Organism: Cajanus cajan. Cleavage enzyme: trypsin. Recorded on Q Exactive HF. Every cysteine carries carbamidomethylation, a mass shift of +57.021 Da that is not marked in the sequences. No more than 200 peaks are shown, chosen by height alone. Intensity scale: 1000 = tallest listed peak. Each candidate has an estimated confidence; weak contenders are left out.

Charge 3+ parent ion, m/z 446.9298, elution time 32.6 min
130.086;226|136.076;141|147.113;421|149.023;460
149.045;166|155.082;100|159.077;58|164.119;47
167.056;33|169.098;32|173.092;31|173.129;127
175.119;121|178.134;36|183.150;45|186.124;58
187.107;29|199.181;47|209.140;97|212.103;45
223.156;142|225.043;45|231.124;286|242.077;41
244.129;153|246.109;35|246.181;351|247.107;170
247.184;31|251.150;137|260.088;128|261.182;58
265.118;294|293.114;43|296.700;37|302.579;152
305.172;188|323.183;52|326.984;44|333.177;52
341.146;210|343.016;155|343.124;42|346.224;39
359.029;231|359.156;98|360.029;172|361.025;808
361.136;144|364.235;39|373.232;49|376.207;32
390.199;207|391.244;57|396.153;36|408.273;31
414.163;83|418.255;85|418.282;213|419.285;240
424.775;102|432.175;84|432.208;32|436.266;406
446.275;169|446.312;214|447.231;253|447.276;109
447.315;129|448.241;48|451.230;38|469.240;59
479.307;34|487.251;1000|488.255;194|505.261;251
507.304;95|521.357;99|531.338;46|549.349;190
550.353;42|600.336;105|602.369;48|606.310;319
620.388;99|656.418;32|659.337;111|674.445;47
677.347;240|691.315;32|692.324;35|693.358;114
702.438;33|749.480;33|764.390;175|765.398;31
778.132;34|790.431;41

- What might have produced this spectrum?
  GKHIIIATGSDVK
Match probability: 0.99

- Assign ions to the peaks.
  487.251 is y(5)-H2O, 147.113 is y(1), 436.266 is b(4), 246.181 is y(2), 606.310 is y(6), 505.261 is y(5), 677.347 is y(7), 130.086 is y(1)-NH3, 488.255 is y(5)-H2O 13C, 549.349 is b(5), 305.172 is b(3)-H2O, 244.129 is y(5)-H2O 2+, 361.136 is int TGSD, 260.088 is int GSD, 659.337 is y(7)-H2O, 521.357 is a(5), 359.156 is int GSDV, 418.255 is b(4)-H2O, 186.124 is b(2), 323.183 is b(3), 531.338 is b(5)-H2O, 550.353 is b(5) 13C, 790.431 is y(8), 242.077 is int GSD-H2O, 364.235 is int HII, 246.109 is int TGS, 169.098 is b(2)-NH3, 408.273 is a(4), 247.184 is y(2) 13C

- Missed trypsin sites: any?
  Cleavage was missed after K2, for a total of 1.